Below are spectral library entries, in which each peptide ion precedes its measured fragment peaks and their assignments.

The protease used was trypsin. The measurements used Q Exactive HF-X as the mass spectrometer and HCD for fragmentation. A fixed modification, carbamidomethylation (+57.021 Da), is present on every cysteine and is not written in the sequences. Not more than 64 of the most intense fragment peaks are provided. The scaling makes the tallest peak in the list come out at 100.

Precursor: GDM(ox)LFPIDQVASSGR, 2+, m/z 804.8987
1029.546:100 "y10"
320.095:36 "b3"
1176.617:15 "y11"
433.179:14 "b4"
552.256:13 "a5"
405.186:11 "a4"
516.252:11 "b5-64"
422.144:9
580.252:9 "b5"
704.378:7 "y7"
819.406:6 "y8"
535.229:5
477.247:5 "y5"
114.390:4
467.166:4
515.276:4 "y10^2+"
120.083:4 "immonium F"
1289.699:4 "y12"
261.131:3 "int M(ox)L"
406.211:3 "y4"
588.813:3 "y11^2+"
387.174:3
488.256:3
553.250:2
233.135:2 "int M(ox)L-28"
932.499:2 "y9"
408.201:2 "int M(ox)LF"
1012.527:2 "y10-17"
562.244:2 "b5-18"
507.233:2
175.121:2 "y1"
576.317:2 "y6"
498.241:2
185.131:2
263.074:2 "int DM(ox)"
120.050:2
415.165:2 "b4-18"
319.177:2 "y3"
1011.540:2 "y10-18"
157.136:2
256.096:2 "b3-64"
302.085:1 "b3-18"
166.056:1
788.364:1
534.244:1
369.181:1 "b4-64"
700.409:1
232.143:1 "y2"
114.502:1
300.916:1
558.306:1 "y6-18"
Certainty: almost certain, 99%